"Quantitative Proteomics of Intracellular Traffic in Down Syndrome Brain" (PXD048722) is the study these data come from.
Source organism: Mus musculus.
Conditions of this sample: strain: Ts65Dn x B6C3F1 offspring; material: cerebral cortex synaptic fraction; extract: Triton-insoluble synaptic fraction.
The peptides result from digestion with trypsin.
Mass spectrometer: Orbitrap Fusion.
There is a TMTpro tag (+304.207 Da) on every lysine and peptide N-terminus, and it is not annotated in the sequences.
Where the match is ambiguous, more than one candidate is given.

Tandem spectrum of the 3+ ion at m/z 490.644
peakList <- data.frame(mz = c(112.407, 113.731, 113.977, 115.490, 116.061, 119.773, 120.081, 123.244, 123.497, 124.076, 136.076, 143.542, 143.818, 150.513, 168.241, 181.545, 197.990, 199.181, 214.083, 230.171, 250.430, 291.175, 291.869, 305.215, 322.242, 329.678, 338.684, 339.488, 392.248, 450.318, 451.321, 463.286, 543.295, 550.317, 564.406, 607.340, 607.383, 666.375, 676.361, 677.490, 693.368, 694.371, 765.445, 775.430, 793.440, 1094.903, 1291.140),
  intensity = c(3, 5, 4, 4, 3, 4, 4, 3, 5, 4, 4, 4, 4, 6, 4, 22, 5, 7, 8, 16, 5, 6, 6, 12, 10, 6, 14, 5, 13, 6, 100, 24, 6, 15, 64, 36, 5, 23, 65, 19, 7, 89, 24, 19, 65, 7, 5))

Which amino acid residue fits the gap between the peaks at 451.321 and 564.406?
Spacing 113.085 -> leucine or isoleucine (L/I), residue mass 113.084.

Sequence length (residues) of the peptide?
9 amino acid residues.

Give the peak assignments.
305.215 tag ion, 392.248 b(1), 451.321 y(1), 463.286 b(2), 550.317 b(3), 564.406 y(2), 607.340 b(4), 666.375 a(5), 676.361 b(5)-H2O, 677.490 y(3), 694.371 b(5), 765.445 a(6), 775.430 b(6)-H2O, 793.440 b(6)

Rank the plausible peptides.
SASGSVILK
Chance of being right: 0.99

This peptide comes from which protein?
MAGUK p55 subfamily member 2 (Mpp2, Q9WV34), residues 206 to 214.

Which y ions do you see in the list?
y1, y2 and y3.

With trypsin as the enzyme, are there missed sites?
Count: 0.